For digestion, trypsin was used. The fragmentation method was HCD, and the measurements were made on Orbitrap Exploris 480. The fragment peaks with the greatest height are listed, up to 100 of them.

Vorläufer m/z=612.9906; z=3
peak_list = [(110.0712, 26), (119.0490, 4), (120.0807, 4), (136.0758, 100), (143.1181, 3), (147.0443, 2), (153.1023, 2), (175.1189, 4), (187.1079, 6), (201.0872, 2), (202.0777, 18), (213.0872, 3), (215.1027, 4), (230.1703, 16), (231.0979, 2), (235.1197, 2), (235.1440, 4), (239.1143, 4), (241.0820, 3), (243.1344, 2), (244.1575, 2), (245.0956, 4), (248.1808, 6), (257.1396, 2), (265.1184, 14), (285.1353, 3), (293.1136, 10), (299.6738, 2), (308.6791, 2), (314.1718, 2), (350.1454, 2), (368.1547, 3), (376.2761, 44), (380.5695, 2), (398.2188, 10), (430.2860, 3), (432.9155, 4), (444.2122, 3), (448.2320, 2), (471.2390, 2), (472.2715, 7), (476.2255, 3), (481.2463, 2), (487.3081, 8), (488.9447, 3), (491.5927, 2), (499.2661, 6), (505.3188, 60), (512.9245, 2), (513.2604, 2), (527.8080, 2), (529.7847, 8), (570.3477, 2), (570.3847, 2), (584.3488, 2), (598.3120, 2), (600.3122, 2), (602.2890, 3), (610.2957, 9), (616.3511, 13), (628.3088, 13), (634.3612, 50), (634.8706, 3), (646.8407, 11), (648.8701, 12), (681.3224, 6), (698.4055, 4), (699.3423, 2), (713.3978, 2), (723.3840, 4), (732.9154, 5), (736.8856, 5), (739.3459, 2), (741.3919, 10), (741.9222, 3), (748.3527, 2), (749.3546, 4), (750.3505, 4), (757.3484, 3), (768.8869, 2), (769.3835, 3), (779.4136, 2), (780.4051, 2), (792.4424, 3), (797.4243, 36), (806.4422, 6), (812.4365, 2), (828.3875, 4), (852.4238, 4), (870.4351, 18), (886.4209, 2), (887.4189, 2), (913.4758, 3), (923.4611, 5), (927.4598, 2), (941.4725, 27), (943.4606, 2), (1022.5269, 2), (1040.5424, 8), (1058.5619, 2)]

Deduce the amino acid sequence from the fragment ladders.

Since the precursor at m/z 612.9906 has charge 3+, its neutral mass is 1835.950 Da.

y ladder, read from the C-terminal end, beginning with water plus a proton (19.018):
y1 376.2761: +357.2583 = K(+229.16)
y2 505.3188: +129.0427 = E
y3 634.3612: +129.0424 = E
y4 797.4243: +163.0631 = Y
Going from the last y ion to the whole peptide (MH+): 1039.53 = an unresolved gap

Reading from the N-terminal end, the b series starts at a proton (1.007):
b ion 398.2188: +397.2115 = an unresolved gap
b ion 499.2661: +101.0473 = T
b ion 628.3088: +129.0427 = E
b ion 741.3919: +113.0831 = L/I
b ion 870.4351: +129.0432 = E
b ion 941.4725: +71.0374 = A
b ion 1040.5424: +99.0699 = V

What the steps support is <397.2115>TELEAVYEEK[+229.1629]; they leave the rest open. Each L may be isoleucine.

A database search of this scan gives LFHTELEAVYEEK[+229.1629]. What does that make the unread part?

- LFH: calculated 397.211, observed 397.2115
Peptide mass: 1835.951 Da (calculated).

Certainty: confident, 99%
Ion assignments: imm. H at 110.0712, imm. F at 120.0807, imm. Y at 136.0758, internal-EA at 201.0872, internal-TE-H2O at 213.0872, whole tag at 230.1703, internal-TE at 231.0979, internal-HT at 239.1143, internal-EL at 243.1344, y2-H2O++ at 244.1575, internal-FH-CO at 257.1396, internal-YE-CO at 265.1184, internal-FH at 285.1353, internal-YE at 293.1136, y3-H2O++ at 308.6791, internal-LEA at 314.1718, internal-HTE-H2O at 350.1454, internal-HTE at 368.1547, y1 at 376.2761, b3 at 398.2188, b8++ at 471.2390, y2-H2O at 487.3081, b4 at 499.2661, y2 at 505.3188, a5 at 600.3122, b5-H2O at 610.2957, y3-H2O at 616.3511, b5 at 628.3088, y3 at 634.3612, a6 at 713.3978, b6-H2O at 723.3840, b6 at 741.3919, y4-H2O at 779.4136, y4-NH3 at 780.4051, y4 at 797.4243, b7-H2O at 852.4238, b7 at 870.4351, a8 at 913.4758, b8-H2O at 923.4611, b8 at 941.4725, b9-H2O at 1022.5269, b9 at 1040.5424